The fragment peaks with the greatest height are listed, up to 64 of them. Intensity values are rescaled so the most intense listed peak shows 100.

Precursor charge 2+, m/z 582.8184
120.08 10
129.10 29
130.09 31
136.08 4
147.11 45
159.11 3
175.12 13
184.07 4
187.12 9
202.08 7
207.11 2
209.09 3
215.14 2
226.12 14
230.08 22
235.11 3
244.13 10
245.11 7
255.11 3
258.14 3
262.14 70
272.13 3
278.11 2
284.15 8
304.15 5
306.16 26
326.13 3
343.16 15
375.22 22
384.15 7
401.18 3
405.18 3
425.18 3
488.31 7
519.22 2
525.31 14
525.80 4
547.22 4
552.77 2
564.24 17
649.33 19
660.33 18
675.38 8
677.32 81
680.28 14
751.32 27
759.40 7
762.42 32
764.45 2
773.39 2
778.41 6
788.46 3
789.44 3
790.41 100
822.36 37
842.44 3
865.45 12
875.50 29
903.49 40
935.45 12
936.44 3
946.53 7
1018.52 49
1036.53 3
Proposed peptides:
1. DREYIIIDK (prob. 99%)
Modifications: none; Monoisotopic mass: 1163.6186 Da; Bond coverage: 8 of 8; Precursor neutral mass: 1163.622 Da; Order taken from the database: none
Peak identities: 147.11 [y1], 262.14 [y2], 375.22 [y3], 488.31 [y4], 764.45 [y6], 525.31 [y8^2+], 272.13 [b2], 401.18 [b3], 564.24 [b4], 677.32 [b5], 790.41 [b6], 903.49 [b7], 1018.52 [b8], 129.10 [y1-18], 130.09 [y1-17], 244.13 [y2-18], 245.11 [y2-17], 875.50 [y7-18], 255.11 [b2-17], 384.15 [b3-17], 547.22 [b4-17], 773.39 [b6-17], 649.33 [a5], 762.42 [a6], 136.08 [immonium Y]
Probable co-eluting peptide: NDLAAC[Carbamidomethyl]VDMR, 2+, precursor 582.76. Ions: 175.12 [y1], 230.08 [b2], 306.16 [y2], 343.16 [b3], 680.28 [y5], 751.32 [y6], 822.36 [y7]

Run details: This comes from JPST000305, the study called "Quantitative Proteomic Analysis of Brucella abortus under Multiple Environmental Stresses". The sample is from Brucella abortus. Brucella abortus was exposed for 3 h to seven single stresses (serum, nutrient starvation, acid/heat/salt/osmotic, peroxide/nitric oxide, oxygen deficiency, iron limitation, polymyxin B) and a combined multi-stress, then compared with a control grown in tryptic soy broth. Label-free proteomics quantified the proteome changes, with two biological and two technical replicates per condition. Recorded for this sample: strain: 104-M; material: cells. Digestion enzyme: trypsin. Acquired on Q Exactive.